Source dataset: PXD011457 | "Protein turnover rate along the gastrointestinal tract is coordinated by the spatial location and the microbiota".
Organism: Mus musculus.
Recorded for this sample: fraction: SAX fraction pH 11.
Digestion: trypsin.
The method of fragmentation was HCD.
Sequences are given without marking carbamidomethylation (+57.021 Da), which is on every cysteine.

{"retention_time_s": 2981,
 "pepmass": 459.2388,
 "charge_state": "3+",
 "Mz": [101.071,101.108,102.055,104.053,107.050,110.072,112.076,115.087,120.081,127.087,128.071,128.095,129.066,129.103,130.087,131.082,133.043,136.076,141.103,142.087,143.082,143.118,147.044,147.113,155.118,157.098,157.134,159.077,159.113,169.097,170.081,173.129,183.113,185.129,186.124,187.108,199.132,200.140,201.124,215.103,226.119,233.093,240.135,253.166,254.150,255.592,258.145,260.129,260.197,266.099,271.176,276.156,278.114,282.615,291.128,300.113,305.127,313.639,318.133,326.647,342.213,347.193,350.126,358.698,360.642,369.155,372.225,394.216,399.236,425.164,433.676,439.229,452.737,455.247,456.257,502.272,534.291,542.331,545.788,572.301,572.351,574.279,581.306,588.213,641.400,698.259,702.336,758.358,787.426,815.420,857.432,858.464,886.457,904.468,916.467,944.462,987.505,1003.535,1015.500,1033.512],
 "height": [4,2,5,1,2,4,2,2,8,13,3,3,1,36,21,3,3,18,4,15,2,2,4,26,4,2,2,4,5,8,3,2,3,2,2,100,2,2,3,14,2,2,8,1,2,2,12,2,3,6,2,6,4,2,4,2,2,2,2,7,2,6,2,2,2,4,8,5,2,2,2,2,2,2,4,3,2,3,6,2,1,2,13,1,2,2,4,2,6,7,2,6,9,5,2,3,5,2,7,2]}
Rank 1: DVASVCRQLAEK (confidence 99%)
Chemical formula: C56H98N18O20S
Theoretical neutral mass: 1374.6925 Da
Error: +1.5 ppm
Share of listed intensity explained: 51%
Cleavages seen: 7 of 11
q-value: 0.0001
Protein match: Methionine adenosyltransferase 2 subunit beta (Mat2b, Q99LB6)
Taxon: Mus musculus
Measured neutral mass: 1374.695 Da
Annotation: [(147.113, "y1"), (276.156, "y2"), (347.193, "y3"), (904.468, "y7"), (452.737, "y7²⁺"), (1003.535, "y8"), (502.272, "y8²⁺"), (545.788, "y9²⁺"), (581.306, "y10²⁺"), (215.103, "b2"), (129.103, "y1-H2O"), (130.087, "y1-NH3"), (886.457, "y7-H2O"), (572.301, "y10-H2O²⁺"), (187.108, "a2"), (258.145, "a3"), (131.082, "int(AS-CO)"), (157.134, "int(LA-CO)"), (159.077, "int(AS)"), (185.129, "int(LA)"), (101.071, "immonium Q"), (101.108, "immonium K"), (102.055, "immonium E"), (133.043, "immonium C(cam)")]